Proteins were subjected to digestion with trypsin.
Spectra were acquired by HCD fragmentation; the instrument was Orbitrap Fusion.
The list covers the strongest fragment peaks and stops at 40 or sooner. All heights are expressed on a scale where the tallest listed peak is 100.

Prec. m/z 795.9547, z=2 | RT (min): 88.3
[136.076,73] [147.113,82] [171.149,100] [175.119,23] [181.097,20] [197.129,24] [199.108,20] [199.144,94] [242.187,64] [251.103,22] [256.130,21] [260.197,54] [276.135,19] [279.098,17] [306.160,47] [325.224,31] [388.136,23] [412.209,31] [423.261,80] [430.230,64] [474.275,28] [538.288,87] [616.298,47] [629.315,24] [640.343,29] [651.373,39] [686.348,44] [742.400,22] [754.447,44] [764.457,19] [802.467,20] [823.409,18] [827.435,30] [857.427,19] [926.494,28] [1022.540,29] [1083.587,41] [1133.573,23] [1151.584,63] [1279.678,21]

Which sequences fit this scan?
VVLKEEEILN(deam)YLK
Assignment confidence: 0.99
Alternative assignments: nothing close

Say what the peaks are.
m/z 147.113: y1
m/z 260.197: y2
m/z 423.261: y3
m/z 538.288: y4
m/z 651.373: y5
m/z 764.457: y6
m/z 1022.540: y8
m/z 1151.584: y9
m/z 1279.678: y10
m/z 640.343: y10(2+)
m/z 199.144: b2
m/z 242.187: y2-H2O
m/z 1133.573: y9-H2O
m/z 171.149: a2
m/z 251.103: int. N(deam)Y-CO
m/z 279.098: int. N(deam)Y
m/z 388.136: int. EEE
m/z 136.076: imm. Y